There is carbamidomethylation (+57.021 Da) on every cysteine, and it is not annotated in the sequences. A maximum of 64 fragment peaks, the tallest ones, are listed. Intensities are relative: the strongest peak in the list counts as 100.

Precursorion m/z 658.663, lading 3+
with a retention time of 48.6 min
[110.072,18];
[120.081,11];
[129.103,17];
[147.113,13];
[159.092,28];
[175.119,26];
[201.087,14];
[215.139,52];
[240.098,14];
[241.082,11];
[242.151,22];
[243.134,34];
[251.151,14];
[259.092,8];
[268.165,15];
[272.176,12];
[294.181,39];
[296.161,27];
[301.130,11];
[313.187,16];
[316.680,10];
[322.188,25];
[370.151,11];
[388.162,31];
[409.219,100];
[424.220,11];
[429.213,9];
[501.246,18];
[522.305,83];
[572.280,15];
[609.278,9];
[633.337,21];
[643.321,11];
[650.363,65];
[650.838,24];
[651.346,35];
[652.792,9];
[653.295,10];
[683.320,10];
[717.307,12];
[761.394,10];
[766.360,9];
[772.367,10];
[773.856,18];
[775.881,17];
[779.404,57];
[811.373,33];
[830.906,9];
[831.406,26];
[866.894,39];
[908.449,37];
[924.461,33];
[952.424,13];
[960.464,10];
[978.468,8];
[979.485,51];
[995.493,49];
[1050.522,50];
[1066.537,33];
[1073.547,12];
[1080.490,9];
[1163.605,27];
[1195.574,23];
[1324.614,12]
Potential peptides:
1) [Gln->pyro-Glu]-QALQSYHLAAEEQLSFR | near certain, 99%
Modifications: cyclisation to pyroglutamate on the N-terminus
Chemical formula: C88H132N24O28
Calculated mass: 1972.9643 Da
Protein: T-cell surface glycoprotein CD1e, membrane-associated (CD1E, P15812)
Location: 22-38
Neutral mass: 1972.967 Da
Stretches of unproven order: Q1-L3, S5-Y6
Fragment matches:
[110.072,18] (imm H);
[120.081,11] (imm F);
[129.103,17] (n/a);
[147.113,13] (n/a);
[159.092,28] (n/a);
[175.119,26] (y1);
[201.087,14] (int. AE);
[215.139,52] (n/a);
[240.098,14] (n/a);
[241.082,11] (int. EE-H2O);
[242.151,22] (int. LQ);
[243.134,34] (n/a);
[251.151,14] (int. HL);
[259.092,8] (int. EE);
[268.165,15] (a3);
[272.176,12] (n/a);
[294.181,39] (n/a);
[296.161,27] (b3);
[301.130,11] (int. YH);
[313.187,16] (int. ALQ);
[316.680,10] (y5-H2O++);
[322.188,25] (y2);
[370.151,11] (int. SYH-H2O);
[388.162,31] (int. SYH);
[409.219,100] (y3);
[424.220,11] (b4);
[429.213,9] (n/a);
[501.246,18] (int. SYHL);
[522.305,83] (y4);
[572.280,15] (n/a);
[609.278,9] (n/a);
[633.337,21] (y5-NH3);
[643.321,11] (n/a);
[650.363,65] (y5);
[650.838,24] (y11++);
[651.346,35] (n/a);
[652.792,9] (n/a);
[653.295,10] (n/a);
[683.320,10] (n/a);
[717.307,12] (n/a);
[761.394,10] (y6-H2O);
[766.360,9] (n/a);
[772.367,10] (n/a);
[773.856,18] (n/a);
[775.881,17] (y13++);
[779.404,57] (y6);
[811.373,33] (b7);
[830.906,9] (y14-H2O++);
[831.406,26] (y14-NH3++);
[866.894,39] (n/a);
[908.449,37] (y7);
[924.461,33] (b8);
[952.424,13] (n/a);
[960.464,10] (n/a);
[978.468,8] (b9-NH3);
[979.485,51] (y8);
[995.493,49] (b9);
[1050.522,50] (y9);
[1066.537,33] (b10);
[1073.547,12] (n/a);
[1080.490,9] (n/a);
[1163.605,27] (y10);
[1195.574,23] (b11);
[1324.614,12] (b12)

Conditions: Origin (species): Homo sapiens. Fragmentation was done with HCD.